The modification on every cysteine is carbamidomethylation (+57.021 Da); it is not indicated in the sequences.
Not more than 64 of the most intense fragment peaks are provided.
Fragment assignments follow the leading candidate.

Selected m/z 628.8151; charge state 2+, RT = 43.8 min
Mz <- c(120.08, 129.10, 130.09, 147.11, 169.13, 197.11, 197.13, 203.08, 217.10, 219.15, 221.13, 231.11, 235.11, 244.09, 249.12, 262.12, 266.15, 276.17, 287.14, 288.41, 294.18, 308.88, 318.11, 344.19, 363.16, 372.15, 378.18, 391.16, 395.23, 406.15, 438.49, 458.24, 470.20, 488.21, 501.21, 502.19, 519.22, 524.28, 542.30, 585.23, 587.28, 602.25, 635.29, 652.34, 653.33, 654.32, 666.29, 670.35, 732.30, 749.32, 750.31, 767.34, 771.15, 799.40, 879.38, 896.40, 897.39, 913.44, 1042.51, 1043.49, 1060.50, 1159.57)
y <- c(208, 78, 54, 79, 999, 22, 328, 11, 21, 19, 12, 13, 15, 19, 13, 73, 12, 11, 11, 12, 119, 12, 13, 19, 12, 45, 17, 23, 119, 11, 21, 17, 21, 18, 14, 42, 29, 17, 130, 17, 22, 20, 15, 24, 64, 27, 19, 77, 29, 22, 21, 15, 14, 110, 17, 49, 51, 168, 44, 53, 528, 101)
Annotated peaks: 120.08 -> imm. F; 129.10 -> y1-H2O; 130.09 -> y1-NH3; 147.11 -> y1; 169.13 -> a2; 197.13 -> b2; 221.13 -> internal-FT-CO; 231.11 -> internal-FT-H2O; 244.09 -> internal-NE; 249.12 -> internal-FT; 262.12 -> internal-FN; 276.17 -> y2-H2O; 294.18 -> y2; 344.19 -> b3; 372.15 -> internal-NEQ; 391.16 -> internal-FNE; 395.23 -> y3; 458.24 -> b4; 519.22 -> internal-FNEQ; 524.28 -> y4-H2O; 542.30 -> y4; 587.28 -> b5; 652.34 -> y5-H2O; 653.33 -> y5-NH3; 670.35 -> y5; 799.40 -> y6; 896.40 -> y7-NH3; 913.44 -> y7; 1042.51 -> y8-H2O; 1043.49 -> y8-NH3; 1060.50 -> y8; 1159.57 -> y9
Hits:
#1 PVFNEQFTFK 99%
Modifications: none
Calculated monoisotopic mass: 1255.6237 Da
Error: -6.4 ppm
Cleavages seen: 9 of 9
Protein: Synaptotagmin-1 (SYT1, P21579)
Taxon: Homo sapiens

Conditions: The sample was obtained from Homo sapiens. Tandem mass spectra were obtained by HCD.